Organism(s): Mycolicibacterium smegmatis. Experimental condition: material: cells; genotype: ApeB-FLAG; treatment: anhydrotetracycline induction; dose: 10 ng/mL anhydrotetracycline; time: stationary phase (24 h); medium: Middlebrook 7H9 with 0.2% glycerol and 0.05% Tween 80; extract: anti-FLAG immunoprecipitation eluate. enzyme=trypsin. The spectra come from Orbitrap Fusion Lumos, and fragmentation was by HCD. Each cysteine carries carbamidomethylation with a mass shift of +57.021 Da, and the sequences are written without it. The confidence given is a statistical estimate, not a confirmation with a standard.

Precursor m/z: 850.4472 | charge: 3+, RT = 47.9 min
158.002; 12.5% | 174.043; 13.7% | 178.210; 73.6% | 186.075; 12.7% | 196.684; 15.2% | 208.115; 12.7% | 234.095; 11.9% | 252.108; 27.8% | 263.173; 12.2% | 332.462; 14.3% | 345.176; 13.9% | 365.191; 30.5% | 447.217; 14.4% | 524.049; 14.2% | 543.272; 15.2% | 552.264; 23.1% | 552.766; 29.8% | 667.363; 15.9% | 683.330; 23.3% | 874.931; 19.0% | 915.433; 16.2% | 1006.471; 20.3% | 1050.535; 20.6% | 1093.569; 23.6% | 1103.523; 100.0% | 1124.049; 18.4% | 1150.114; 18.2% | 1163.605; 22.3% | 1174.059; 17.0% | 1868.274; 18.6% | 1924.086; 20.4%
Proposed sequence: GGHLVNVSSAAGLVALPWHGAYSASK (confidence 0.90)
Modifications: none | Mass error: +0.4 ppm | Share of listed intensity explained: 48% | Bond coverage: 8 of 25 | Order not shown by the fragments: G1-H3, V5-G12, V14-A15, W18-H19, G20-K26
Fragment matches: 234.095 -> b3-18, 252.108 -> b3, 345.176 -> int VSSA, 365.191 -> b4, 552.264 -> y10(2+), 552.766 -> y10(2+)+i, 667.363 -> b15(2+), 683.330 -> y7, 1006.471 -> y9, 1050.535 -> b12, 1103.523 -> y10, 1163.605 -> b13